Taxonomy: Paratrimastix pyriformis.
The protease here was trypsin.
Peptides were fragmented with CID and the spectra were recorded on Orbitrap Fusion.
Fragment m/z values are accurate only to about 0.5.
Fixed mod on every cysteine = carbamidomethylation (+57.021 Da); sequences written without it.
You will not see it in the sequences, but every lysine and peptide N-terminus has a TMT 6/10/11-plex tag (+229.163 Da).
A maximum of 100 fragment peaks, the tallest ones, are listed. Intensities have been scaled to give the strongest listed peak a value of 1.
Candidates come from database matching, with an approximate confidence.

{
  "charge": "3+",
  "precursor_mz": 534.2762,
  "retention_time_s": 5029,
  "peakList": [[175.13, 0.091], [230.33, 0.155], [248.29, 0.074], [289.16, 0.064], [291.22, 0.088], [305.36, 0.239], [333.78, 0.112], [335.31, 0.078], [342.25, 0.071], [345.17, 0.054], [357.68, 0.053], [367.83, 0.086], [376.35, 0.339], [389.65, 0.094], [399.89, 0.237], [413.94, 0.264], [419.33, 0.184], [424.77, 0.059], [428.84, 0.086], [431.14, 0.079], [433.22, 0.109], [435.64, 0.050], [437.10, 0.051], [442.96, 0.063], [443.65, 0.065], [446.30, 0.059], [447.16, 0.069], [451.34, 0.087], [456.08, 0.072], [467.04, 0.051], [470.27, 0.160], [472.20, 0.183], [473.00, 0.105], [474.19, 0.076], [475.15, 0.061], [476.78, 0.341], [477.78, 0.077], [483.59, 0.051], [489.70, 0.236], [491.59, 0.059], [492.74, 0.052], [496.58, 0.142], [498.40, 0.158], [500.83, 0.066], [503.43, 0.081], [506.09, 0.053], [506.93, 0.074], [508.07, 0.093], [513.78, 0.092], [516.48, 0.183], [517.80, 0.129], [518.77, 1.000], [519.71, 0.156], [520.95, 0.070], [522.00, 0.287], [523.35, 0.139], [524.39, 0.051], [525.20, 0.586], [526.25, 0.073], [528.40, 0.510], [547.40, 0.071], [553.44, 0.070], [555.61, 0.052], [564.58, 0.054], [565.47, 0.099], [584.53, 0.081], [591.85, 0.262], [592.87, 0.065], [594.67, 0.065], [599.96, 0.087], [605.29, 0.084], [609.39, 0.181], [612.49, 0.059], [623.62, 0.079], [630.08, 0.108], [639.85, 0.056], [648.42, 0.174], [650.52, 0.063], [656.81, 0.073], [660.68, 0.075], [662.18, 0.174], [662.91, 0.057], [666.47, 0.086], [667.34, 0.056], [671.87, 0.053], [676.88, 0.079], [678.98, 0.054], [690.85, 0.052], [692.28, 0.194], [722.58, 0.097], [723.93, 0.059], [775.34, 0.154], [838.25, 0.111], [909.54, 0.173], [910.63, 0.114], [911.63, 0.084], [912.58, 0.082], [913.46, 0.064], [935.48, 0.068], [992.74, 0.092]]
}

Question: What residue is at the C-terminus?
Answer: Arginine [R].

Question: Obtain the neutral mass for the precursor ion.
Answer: 1599.807 Da [(m/z − 1.00728) × 3].

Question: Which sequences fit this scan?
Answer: IEHGCLQDLMR - very high

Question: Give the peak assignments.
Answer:
525.20	b7-H2O^2
528.40	p-H2O^3
413.94	b5^2
591.85	b8^2
305.36	b3^2
419.33	y3
472.20	b2
609.39	b3
662.18	y5
648.42	b9^2 or b4-H2O
470.27	b6^2
775.34	y6
496.58	y8^2
333.78	b4^2
630.08	y10^2
565.47	y9^2
175.13	y1
666.47	b4
935.48	y7

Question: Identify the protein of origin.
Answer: Condensin-2 complex subunit G2 (PAPYR_7994, A0ABQ8UIQ1), residues 286 to 296.